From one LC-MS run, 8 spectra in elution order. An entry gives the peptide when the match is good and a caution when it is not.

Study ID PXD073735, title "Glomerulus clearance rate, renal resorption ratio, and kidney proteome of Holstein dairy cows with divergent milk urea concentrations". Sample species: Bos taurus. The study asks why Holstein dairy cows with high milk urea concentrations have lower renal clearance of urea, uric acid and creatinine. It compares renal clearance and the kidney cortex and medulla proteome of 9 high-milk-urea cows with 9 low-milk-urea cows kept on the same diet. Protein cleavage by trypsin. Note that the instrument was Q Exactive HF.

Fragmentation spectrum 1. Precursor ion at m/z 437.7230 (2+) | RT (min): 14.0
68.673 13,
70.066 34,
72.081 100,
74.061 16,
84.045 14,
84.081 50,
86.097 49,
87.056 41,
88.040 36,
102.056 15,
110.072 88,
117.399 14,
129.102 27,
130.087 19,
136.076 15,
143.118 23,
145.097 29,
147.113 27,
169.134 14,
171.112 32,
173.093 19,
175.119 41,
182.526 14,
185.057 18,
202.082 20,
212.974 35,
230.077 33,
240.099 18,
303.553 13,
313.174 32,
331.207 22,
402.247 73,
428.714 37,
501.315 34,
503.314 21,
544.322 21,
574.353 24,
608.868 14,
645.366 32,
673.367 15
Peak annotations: y_1 at 175.119; y_3 at 331.207; y_4 at 402.247; y_5 at 501.315; y_7 at 645.366; b_2 at 230.077; a_1 at 87.056; a_2 at 202.082; precursor-18^2 at 428.714; Imm-V at 72.081; Imm-D at 88.040
Match: NDGSVAGVR
Reliability: very likely
Could also be: none
Calculated monoisotopic mass: 873.4304 Da | Precursor error: +1.1 ppm | Bond coverage: 5 of 8 | Neutral mass: 873.431 Da | Order taken from the database: N1-D2, G3-S4, G7-V8

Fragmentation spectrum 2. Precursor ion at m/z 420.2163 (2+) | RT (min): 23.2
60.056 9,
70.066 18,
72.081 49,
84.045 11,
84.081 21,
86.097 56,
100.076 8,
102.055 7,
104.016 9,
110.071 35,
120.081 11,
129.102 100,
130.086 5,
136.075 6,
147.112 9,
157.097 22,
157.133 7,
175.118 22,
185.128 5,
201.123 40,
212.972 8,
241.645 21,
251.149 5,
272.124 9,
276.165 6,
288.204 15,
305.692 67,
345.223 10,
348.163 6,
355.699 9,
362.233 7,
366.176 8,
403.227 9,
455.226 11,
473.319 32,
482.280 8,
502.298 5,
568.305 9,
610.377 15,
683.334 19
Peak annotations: none made
Match: none found
Neutral mass: 838.418 Da

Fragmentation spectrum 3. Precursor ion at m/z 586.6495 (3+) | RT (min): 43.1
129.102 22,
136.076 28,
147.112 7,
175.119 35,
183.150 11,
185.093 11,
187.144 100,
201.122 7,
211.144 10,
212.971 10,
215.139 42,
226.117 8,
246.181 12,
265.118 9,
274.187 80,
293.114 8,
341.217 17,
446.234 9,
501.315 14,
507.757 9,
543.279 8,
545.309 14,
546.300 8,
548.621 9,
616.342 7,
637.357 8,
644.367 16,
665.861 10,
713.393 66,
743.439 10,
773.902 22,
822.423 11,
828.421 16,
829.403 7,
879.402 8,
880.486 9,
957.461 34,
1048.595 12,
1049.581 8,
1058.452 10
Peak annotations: none made
Match: no confident match
Neutral mass: 1756.927 Da
A peptide near this m/z would explain some peaks: TLEDPDLNVR (2+), giving y_1 at 175.119; b_2 at 215.139; y_2 at 274.187; y_4 at 501.315; y_5 at 616.342; y_6 at 713.393; y_7 at 828.421; y_8 at 957.461

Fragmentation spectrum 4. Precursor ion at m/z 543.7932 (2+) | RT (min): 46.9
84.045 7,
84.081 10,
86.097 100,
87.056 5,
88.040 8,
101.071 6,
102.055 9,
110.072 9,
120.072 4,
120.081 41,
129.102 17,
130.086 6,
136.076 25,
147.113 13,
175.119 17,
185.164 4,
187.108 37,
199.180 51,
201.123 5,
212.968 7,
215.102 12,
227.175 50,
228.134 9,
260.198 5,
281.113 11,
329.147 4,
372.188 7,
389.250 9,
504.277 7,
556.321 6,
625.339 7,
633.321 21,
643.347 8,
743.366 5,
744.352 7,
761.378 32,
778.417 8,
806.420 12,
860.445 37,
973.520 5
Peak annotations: none made
Match: no peptide assigned
Neutral mass: 1085.572 Da
A peptide near this m/z would explain some peaks: LLVQEDLTR (2+), giving y_1 at 175.119; b_2 at 227.175; y_3 at 389.250; y_4 at 504.277; y_5 at 633.321; y_6 at 761.378; y_7 at 860.445

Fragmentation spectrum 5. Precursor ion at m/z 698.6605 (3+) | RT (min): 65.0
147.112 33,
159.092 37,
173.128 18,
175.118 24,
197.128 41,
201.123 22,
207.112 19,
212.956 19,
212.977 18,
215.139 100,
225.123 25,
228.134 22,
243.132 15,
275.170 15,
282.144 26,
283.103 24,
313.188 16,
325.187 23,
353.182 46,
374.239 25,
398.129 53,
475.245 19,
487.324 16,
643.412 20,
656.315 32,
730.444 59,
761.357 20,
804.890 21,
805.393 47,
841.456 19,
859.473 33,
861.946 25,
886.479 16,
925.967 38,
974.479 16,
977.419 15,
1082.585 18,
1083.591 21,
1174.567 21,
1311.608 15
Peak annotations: none made
Match: no confident match
Neutral mass: 2092.960 Da

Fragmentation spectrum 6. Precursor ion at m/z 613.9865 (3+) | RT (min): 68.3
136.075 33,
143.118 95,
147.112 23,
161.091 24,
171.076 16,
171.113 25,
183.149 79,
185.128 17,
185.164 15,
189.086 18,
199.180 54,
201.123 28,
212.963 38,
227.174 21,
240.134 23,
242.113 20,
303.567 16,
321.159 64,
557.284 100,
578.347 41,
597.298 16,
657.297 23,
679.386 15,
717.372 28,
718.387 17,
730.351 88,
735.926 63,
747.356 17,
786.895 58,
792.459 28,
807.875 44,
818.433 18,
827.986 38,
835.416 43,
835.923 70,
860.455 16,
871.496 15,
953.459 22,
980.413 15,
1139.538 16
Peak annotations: y_1 at 147.112; y_2 at 321.159; y_5 at 717.372; y_11^2 at 730.351; y_12^2 at 786.895; y_13^2 at 835.416; y_13^3 at 557.284; b_2 at 171.113; a_2 at 143.118; y_13^2+i at 835.923
Match: GIPLNDEDRIPWLC(pam)K
Reliability: very likely
Could also be: none
Calculated monoisotopic mass: 1838.9349 Da | Precursor error: +1.5 ppm | Bond coverage: 6 of 14 | Neutral mass: 1838.938 Da | Order taken from the database: G1-I2, N5-I10, P11-L13

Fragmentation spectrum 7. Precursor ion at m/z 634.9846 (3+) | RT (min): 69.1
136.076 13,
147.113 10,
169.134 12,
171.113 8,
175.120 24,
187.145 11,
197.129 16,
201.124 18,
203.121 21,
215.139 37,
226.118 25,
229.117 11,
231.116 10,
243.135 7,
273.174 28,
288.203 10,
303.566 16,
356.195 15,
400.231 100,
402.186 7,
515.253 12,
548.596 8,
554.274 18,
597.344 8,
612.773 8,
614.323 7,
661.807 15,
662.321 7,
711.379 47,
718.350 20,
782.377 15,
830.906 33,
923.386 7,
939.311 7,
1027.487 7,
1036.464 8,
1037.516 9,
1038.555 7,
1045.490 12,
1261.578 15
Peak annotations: none made
Match: no reliable match
Neutral mass: 1901.932 Da

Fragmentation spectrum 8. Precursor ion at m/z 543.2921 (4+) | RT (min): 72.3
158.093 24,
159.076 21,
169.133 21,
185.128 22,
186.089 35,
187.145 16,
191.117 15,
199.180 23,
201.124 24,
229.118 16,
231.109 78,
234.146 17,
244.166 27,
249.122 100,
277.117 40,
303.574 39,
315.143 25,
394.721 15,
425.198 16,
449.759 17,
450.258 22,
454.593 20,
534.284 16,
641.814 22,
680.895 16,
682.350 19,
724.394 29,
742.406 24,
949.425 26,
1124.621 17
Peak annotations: none made
Match: no reliable match
Neutral mass: 2169.139 Da